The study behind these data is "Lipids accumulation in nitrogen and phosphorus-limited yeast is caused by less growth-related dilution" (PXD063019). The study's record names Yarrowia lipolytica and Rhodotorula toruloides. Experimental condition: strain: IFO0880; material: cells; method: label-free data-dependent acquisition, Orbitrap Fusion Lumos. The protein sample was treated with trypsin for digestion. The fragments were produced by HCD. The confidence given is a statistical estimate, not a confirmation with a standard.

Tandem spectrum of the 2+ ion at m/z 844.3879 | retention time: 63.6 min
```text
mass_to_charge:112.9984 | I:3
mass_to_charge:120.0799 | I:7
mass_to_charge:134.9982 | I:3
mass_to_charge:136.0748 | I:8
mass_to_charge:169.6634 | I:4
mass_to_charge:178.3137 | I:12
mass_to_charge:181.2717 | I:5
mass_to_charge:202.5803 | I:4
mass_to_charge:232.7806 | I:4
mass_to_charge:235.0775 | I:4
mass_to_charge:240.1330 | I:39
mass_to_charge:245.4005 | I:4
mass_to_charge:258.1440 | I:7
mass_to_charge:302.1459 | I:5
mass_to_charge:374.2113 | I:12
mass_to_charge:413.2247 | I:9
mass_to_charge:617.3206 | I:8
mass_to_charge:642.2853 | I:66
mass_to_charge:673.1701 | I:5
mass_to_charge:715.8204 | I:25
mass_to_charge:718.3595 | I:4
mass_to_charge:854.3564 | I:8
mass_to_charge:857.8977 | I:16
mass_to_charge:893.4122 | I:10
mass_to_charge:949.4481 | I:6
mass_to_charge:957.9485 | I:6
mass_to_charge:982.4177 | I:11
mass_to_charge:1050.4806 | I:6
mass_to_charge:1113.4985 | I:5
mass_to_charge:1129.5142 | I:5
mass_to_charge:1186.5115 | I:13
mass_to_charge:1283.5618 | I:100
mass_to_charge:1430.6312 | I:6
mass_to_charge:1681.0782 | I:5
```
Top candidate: GTVFPGFQYDSDAGAR (0.90)
Theoretical neutral mass: 1686.7638 Da | Bonds covered: 6 of 15 | Neutral mass: 1686.761 Da
Marked peaks: Imm-F (120.08); Imm-Y (136.07); b3-H2O (240.13); b3 (258.14); y4 (374.21); y12++ (642.29); y13++ (715.82); y8 (854.36); y9 (982.42); y11 (1186.51); y12 (1283.56); y13 (1430.63)